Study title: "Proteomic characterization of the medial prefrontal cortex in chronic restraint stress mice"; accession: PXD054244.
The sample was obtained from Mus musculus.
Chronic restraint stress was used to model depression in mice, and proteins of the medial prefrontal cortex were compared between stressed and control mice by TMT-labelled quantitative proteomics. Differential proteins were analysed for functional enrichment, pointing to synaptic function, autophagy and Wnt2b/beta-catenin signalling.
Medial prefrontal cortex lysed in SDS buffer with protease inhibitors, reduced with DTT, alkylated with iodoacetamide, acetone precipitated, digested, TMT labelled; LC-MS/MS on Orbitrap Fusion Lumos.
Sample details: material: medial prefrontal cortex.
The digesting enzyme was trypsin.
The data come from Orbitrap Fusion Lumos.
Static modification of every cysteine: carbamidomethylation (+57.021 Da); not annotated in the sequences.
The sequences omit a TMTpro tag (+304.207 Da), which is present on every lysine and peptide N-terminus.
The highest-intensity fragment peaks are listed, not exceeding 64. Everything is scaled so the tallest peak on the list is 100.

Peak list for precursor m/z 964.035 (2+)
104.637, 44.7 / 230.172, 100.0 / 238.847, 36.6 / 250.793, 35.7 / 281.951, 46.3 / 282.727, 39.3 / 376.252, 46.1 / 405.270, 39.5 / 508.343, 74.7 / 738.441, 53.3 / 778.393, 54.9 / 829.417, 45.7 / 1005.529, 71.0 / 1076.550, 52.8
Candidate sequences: {"AEEGSVQAITEGK": "very high"}
Modified residues: only the fixed ones
Elemental formula: C70[13C]14H141N17[15N]4O29
Calculated monoisotopic mass: 1926.0555 Da
Organism: Mus musculus
Neutral mass: 1926.055 Da
Residues whose order the peaks leave open: E2-S5, V6-Q7, T10-E11, G12-K13
Marked peaks: 376.252 = b1, 508.343 = y2, 738.441 = y4, 778.393 = b5, 1005.529 = b7, 1076.550 = b8